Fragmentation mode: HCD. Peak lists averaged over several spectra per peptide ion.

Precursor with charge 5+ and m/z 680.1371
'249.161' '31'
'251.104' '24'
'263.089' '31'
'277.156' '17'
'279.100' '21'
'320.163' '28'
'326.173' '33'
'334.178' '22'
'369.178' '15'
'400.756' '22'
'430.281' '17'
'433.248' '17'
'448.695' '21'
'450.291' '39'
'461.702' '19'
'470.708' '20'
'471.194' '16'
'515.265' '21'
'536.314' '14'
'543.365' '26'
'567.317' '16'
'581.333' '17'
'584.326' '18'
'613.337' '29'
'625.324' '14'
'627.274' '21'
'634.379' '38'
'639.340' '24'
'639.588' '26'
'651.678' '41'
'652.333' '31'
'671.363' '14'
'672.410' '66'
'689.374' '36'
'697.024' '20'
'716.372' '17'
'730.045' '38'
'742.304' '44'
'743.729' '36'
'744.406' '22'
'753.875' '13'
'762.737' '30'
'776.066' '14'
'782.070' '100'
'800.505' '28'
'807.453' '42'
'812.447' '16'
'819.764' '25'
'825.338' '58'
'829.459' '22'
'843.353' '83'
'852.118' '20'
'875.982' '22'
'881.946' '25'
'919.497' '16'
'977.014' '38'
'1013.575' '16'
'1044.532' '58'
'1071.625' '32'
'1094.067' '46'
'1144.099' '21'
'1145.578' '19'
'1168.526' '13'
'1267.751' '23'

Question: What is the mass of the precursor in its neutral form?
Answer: 3395.649 Da, i.e. (m/z − 1.00728) × 5.

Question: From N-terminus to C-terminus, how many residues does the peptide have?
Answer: The peptide is 32 residues long.

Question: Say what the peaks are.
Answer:
m/z 430.281: y4
m/z 543.365: y5 +L
m/z 672.410: y6 +E
m/z 800.505: y7 +K
m/z 400.756: y7++
m/z 450.291: y8++ +V
m/z 1071.625: y10 +GD
m/z 536.314: y10++
m/z 1267.751: y12 +PV
m/z 634.379: y12++
m/z 807.453: y16++
m/z 875.982: y17++ +H
m/z 584.326: y17+++
m/z 919.497: y18++ +S
m/z 613.337: y18+++
m/z 977.014: y19++ +N[Deamidated]
m/z 651.678: y19+++
m/z 689.374: y20+++ +L
m/z 743.729: y21+++ +Y
m/z 782.070: y22+++ +D
m/z 819.764: y23+++ +I
m/z 852.118: y24+++ +P
m/z 627.274: b6
m/z 742.304: b7 +D
m/z 843.353: b8 +T
m/z 470.708: b9++ +P
m/z 1168.526: b11 +ID
m/z 825.338: b8-H2O
m/z 461.702: b9-H2O++
m/z 249.161: int(YL-CO)
m/z 251.104: int(DY-CO)
m/z 277.156: int(YL)
m/z 279.100: int(DY)
m/z 326.173: int(PID)
m/z 369.178: int(PVGD)

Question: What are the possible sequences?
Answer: MAMHGVDTPIDYLN[Deamidated]SHGTSTPVGDVKELAAIR
How sure: 99%

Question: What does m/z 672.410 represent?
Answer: The peak at m/z 672.410 belongs to y6, i.e. the last 6 residues (ELAAIR), charge 1+.

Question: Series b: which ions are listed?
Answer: b6, b7, b8, b9 and b11.

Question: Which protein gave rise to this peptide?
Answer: 3-oxoacyl-[acyl-carrier-protein] synthase 1 (fabB, P0A953), residues 283 to 314.

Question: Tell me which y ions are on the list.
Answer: y4, y5, y6, y7, y8, y10, y12, y16, y17, y18, y19, y20, y21, y22, y23 and y24.